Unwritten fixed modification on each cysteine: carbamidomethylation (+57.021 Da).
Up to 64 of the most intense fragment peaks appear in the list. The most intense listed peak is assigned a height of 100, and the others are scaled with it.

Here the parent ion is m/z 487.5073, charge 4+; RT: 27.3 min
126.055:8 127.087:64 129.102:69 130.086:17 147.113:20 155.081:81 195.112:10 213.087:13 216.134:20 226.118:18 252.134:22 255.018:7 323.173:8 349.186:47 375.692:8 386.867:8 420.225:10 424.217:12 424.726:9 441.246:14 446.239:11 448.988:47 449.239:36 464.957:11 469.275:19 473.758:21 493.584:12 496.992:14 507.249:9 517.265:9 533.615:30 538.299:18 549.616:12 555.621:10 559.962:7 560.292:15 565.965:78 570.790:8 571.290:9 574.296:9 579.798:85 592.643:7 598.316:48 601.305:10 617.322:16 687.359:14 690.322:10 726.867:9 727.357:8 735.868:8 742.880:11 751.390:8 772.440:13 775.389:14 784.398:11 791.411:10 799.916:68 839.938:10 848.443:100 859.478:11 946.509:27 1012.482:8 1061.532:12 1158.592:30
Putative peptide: PGPPPQSKPN[Deamidated]SSFRPPQK
Confidence: 99%
Other possibilities: nothing close
Modifications: deamidation on N10
Mass error: -0.5 ppm
Source protein: Serine/threonine-protein kinase PAK 6 (PAK6, Q9NQU5)
Precursor neutral mass: 1946.000 Da
Assignments: 127.09 = a2, 129.10 = y1-H2O, 130.09 = y1-NH3, 147.11 = y1, 155.08 = b2, 195.11 = internal PP, 213.09 = internal PN[Deamidated], 216.13 = internal SK, 226.12 = internal PQ, 252.13 = b3, 323.17 = internal PPQ, 349.19 = b4, 386.87 = y10+++, 420.23 = internal PPPQ, 424.73 = y15++++, 441.25 = internal PQSK, 446.24 = b5, 448.99 = y16++++, 449.24 = y16++++ M+1, 469.28 = y4, 473.76 = y8++, 493.58 = b14+++, 533.62 = y14+++, 538.30 = internal PPQSK, 565.97 = y15+++, 570.79 = y10-H2O++, 571.29 = y10-NH3++, 574.30 = b6, 579.80 = y10++, 598.32 = y16+++, 617.32 = y17+++, 687.36 = y12++, 690.32 = internal PN[Deamidated]SSFR, 742.88 = y13-NH3++, 751.39 = y13++, 772.44 = y6, 791.41 = y14-NH3++, 799.92 = y14++, 839.94 = y15-NH3++, 848.44 = y15++, 859.48 = y7, 946.51 = y8, 1061.53 = y9, 1158.59 = y10

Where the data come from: The origin of the sample is Homo sapiens. Digestion was done with trypsin. Note that fragmentation was by HCD.